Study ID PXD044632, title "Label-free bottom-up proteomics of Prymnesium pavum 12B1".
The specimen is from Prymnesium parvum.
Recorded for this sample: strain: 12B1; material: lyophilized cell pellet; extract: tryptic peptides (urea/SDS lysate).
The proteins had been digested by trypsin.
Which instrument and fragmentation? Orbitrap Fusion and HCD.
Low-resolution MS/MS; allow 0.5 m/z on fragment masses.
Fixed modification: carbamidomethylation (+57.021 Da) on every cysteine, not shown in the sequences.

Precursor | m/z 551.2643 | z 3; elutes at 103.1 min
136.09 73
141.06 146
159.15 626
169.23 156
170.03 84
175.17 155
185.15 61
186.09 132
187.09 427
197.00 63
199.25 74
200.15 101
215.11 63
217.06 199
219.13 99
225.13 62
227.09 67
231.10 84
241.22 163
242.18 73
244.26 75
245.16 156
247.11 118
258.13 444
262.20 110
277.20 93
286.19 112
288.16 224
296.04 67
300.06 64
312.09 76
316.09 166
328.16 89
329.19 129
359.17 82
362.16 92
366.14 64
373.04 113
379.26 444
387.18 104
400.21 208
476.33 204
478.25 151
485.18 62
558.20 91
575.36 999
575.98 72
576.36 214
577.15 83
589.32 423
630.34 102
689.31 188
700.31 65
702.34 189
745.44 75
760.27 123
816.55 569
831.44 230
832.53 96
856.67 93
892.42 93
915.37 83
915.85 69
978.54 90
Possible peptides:
1. GEEFNPFAANPVGFR 99%
Modified residues: none | Precursor mass error: -4.8 ppm | Matched intensity: 40% | Backbone bonds with an ion: 10 of 14 | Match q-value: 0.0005 | Protein's organism: Prymnesium parvum | Observed mass: 1650.771 Da | Order not shown by the fragments: G1-E2, F4-P6, G13-F14
What each peak is: {"a2": 159.15, "y1": 175.17, "b2": 187.09, "a3 or y5(2+)": 288.16, "b3": 316.09, "y3-NH3": 362.16, "y3": 379.26, "y4": 478.25, "y5": 575.36, "y6": 689.31, "y7": 760.27, "y8": 831.44, "y8 M+1": 832.53, "b8": 892.42, "y9": 978.54}